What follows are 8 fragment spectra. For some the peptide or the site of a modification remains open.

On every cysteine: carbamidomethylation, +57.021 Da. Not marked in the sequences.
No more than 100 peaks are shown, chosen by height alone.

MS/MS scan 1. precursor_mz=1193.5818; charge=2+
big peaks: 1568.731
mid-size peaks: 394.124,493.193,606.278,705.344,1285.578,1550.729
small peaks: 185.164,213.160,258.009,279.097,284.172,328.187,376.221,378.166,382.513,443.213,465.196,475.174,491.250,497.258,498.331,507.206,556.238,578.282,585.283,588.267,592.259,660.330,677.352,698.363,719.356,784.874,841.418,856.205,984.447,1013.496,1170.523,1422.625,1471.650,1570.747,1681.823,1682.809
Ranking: {"LVDDYVIPGQGTDSEVLWDHK": "99%"}
Precursor error: +0.1 ppm
Matched intensity: 81%
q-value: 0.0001
Protein: Beta propeller domain containing protein (NVIE_002220, A0A060HML7)
Stretches of unproven order: L1-V2, P8-D13, S14-V16, W18-D19, H20-K21
Ions assigned: 185.164 is a2, 213.160 is b2, 279.097 is internal-DY, 284.172 is y2, 328.187 is b3, 376.221 is internal-YVI, 378.166 is internal-DYV, 394.124 is internal-DDY, 443.213 is b4, 491.250 is internal-DYVI, 493.193 is internal-VDDY, 556.238 is internal-PGQGTD, 578.282 is a5, 585.283 is y4, 588.267 is b5-H2O, 606.278 is b5, 677.352 is a6, 698.363 is y5, 705.344 is b6, 784.874 is y14 2+, 841.418 is y15 2+, 1013.496 is y8, 1550.729 is y14-H2O, 1568.731 is y14, 1681.823 is y15

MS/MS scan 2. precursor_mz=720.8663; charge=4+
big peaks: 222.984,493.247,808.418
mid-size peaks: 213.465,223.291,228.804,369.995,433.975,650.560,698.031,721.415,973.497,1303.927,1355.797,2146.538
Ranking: {"ANTSFRVQAHKFSQDNIQTTLVCSK": "60%"}
Ions assigned: 493.247 is y4, 808.418 is y7

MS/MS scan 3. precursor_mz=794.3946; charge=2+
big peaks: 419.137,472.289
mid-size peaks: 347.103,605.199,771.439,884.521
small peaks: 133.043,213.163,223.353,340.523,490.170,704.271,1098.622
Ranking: {"(-17.03)-QFCADVLALDPSIR": "90%"}
Precursor error: -1.0 ppm
Matched intensity: 93%
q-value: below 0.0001
Protein: Roadblock/LAMTOR2 domain-containing protein (NVIE_007270, A0A060HP40)
Stretches of unproven order: Q1-C3, A8-D10, P11-R14
Ions assigned: 133.043 is Imm-C(cam), 347.103 is internal-CAD, 419.137 is b3, 472.289 is y4, 490.170 is b4, 605.199 is b5, 704.271 is b6, 771.439 is y7, 884.521 is y8, 1098.622 is y10

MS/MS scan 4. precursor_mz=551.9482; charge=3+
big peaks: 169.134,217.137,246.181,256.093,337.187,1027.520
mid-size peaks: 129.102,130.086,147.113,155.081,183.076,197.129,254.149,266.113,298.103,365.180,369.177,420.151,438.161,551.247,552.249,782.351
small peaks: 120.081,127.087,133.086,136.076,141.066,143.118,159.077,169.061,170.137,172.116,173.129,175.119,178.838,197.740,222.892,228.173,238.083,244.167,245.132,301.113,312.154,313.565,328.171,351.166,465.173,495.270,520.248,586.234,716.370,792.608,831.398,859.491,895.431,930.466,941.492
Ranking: {"EGPVMIPVDHAFDVK": "90%"}
Precursor error: -0.3 ppm
Matched intensity: 38%
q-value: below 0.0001
Protein: Putative translation elongation factor EF Tu-like protein (NVIE_000500, A0A060HF29)
Stretches of unproven order: E1-I6, H10-D13
Ions assigned: 120.081 is Imm-F, 129.102 is y1-H2O, 130.086 is y1-NH3, 147.113 is y1, 159.077 is a2, 169.061 is b2-H2O, 246.181 is y2, 254.149 is internal-GPV, 266.113 is b3-H2O, 312.154 is internal-PVD, 328.171 is internal-PVM, 365.180 is b4-H2O, 520.248 is internal-PVDHA, 716.370 is y6, 831.398 is y7, 930.466 is y8, 1027.520 is y9

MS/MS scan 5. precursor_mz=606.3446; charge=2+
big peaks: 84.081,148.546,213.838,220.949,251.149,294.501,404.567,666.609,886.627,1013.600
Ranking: {"IHEVLGGM(+15.99)VIK": "60%"}
Ions assigned: 84.081 is Imm-K-NH3, 251.149 is b2

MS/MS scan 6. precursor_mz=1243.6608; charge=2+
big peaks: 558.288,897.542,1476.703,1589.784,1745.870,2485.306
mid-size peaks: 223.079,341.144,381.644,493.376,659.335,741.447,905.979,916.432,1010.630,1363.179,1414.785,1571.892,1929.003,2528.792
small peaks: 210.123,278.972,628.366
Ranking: {"KAVTDLLGVLGEFAGVQETPENAK": "90%"}
Precursor error: +0.3 ppm
Matched intensity: 74%
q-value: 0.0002
Protein: Lysine--tRNA ligase (lysS, A0A060HGF0)
Stretches of unproven order: K1-L6, G8-V9, G11-A14, G15-V16, Q17-E18, P20-K24
Ions assigned: 341.144 is internal-PEN, 558.288 is y5, 628.366 is b6, 659.335 is y6, 741.447 is b7, 897.542 is b9, 905.979 is b18-NH3 2+, 916.432 is y8, 1010.630 is b10, 1414.785 is b14, 1476.703 is y14, 1589.784 is y15, 1745.870 is y17, 1929.003 is b19

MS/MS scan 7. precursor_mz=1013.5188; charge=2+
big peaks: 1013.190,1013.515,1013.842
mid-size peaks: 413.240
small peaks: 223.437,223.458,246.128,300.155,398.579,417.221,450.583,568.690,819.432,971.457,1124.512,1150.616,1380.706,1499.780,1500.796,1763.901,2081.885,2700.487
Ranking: {"VSTGSTITEFAIVESSLER": "60%"}
Ions assigned: 819.432 is y7, 1013.515 is p 2+, 1150.616 is y10, 1380.706 is y12

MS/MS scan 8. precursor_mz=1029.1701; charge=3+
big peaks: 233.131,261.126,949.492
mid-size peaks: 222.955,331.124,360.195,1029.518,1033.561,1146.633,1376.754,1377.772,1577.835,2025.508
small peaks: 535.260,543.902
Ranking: {"M(+15.99)IVDSEFLSQDEVAEMVLNLSDEKISK": "60%"}
Ions assigned: 233.131 is a2, 261.126 is b2, 331.124 is internal-SQD, 360.195 is b3, 1033.561 is y9, 1146.633 is y10, 1376.754 is y12

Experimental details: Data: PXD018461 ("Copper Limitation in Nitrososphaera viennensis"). The sample is from Nitrososphaera viennensis EN76. Proteins were digested with trypsin. The experiment used Q Exactive Plus as its mass spectrometer. Multiply charged fragments may be listed at their singly charged m/z, since the data were charge-deconvoluted.